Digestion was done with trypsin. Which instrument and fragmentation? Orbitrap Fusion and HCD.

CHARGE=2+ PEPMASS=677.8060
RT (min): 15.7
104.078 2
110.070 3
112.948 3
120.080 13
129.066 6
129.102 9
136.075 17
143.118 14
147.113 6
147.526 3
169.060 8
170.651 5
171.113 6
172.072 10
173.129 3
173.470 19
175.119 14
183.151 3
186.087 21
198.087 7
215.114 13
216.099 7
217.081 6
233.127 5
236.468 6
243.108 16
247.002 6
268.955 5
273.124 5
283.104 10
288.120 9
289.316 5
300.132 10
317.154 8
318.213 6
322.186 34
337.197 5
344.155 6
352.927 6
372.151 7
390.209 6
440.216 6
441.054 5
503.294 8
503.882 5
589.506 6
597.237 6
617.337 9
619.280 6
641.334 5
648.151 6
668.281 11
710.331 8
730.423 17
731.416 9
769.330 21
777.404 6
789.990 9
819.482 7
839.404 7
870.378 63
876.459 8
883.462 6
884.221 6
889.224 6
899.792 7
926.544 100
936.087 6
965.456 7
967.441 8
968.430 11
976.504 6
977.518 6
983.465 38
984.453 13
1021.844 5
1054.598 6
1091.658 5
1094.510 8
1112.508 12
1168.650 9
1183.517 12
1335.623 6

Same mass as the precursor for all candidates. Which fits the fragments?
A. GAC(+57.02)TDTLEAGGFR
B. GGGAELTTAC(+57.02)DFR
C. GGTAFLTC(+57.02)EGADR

B, GGGAELTTAC(+57.02)DFR.

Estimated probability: 99%
Annotation:
175.119,y1
322.186,y2
668.281,y5
769.330,y6
870.378,y7
983.465,y8
1112.508,y9
172.072,b3
243.108,b4
372.151,b5
965.456,y8-H2O
215.114,a4
344.155,a5
186.087,int. GGA
120.080,Imm-F